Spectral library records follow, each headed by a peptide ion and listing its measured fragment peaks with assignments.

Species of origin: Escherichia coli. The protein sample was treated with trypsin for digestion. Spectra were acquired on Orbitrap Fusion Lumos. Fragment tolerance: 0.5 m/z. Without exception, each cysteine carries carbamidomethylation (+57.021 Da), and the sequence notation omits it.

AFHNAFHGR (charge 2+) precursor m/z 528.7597
- 110.10   100 (H immonium)
- 112.11   10
- 120.09   37 (F immonium)
- 127.06   26
- 129.16   28
- 130.18   13
- 136.08   11
- 147.12   11
- 153.11   8
- 155.06   11
- 157.12   21 (y1-H2O)
- 158.07   22 (y1-NH3)
- 171.14   7
- 172.18   11
- 175.14   51 (y1)
- 181.10   9
- 185.14   48
- 191.09   11 (a2)
- 209.11   7
- 213.13   9
- 215.13   26 (y2-NH3)
- 221.18   7
- 226.17   12
- 230.18   7
- 232.20   13 (y2)
- 237.08   9
- 242.20   9
- 248.16   11
- 252.11   12
- 253.13   9
- 254.09   7
- 285.21   12
- 298.21   16
- 312.25   13
- 328.19   56 (a3)
- 338.17   17 (b3-H2O)
- 345.17   11
- 352.19   8 (y3-NH3)
- 355.22   14
- 356.20   15 (b3)
- 359.06   7
- 369.17   10 (y3)
- 373.25   8
- 409.24   11
- 419.76   15 (y7 2+)
- 420.31   9
- 441.28   7
- 442.15   7
- 469.30   9
- 470.27   7 (b4)
- 493.09   7
- 494.19   9
- 511.37   18
- 512.28   21
- 516.20   11 (y4)
- 537.18   7
- 587.29   25 (y5)
- 588.21   7 (y5 13C)
- 684.27   9
- 701.35   50 (y6)
- 702.34   15 (y6 13C)
- 802.38   11
- 838.42   11 (y7)
- 849.33   7
Confidence: 0.99